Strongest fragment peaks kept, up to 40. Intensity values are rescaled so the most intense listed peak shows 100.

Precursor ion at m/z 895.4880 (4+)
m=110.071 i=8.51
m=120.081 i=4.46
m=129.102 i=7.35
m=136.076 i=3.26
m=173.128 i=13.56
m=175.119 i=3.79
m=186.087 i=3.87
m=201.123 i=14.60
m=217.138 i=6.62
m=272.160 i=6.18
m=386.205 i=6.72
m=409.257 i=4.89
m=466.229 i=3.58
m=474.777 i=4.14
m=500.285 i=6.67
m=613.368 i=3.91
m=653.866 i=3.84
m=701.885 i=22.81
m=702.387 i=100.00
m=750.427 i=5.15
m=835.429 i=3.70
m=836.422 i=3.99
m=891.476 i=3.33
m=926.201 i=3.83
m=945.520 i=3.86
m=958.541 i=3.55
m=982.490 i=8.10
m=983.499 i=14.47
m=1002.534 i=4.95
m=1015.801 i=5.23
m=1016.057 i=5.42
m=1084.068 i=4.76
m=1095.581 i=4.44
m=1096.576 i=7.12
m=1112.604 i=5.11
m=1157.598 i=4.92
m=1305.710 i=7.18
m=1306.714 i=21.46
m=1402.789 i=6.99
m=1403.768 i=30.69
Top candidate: MIGLRPKDIAGLFYNTVEMEKGAVGDIRIFPK
ID confidence: 60%
Other possibilities: nothing close
Measured neutral mass: 3577.923 Da
Ions assigned:
1002.534 y18^2
1084.068 y19^2
1157.598 y20^2
945.520 b17^2
1112.604 b30^3
129.102 y1-H2O
217.138 a2
120.081 imm(F)
136.076 imm(Y)
Probably co-isolated: TVANPPLIFNVNWFR, 2+, precursor 894.49. Ions: y1 175.119, b2 201.123, b3 272.160, b4 386.205, y7 982.490, y8 1095.581, y10 1305.710

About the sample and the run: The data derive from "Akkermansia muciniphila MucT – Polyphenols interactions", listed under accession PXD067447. The sample was sourced from Akkermansia muciniphila ATCC BAA-835. Sample conditions: strain: MucT (ATCC BAA-835); material: cells; medium: basal medium; treatment: vehicle control; time: 21 h. Peptides were generated by digestion with trypsin. How were the spectra acquired? On Orbitrap Exploris 480, using HCD.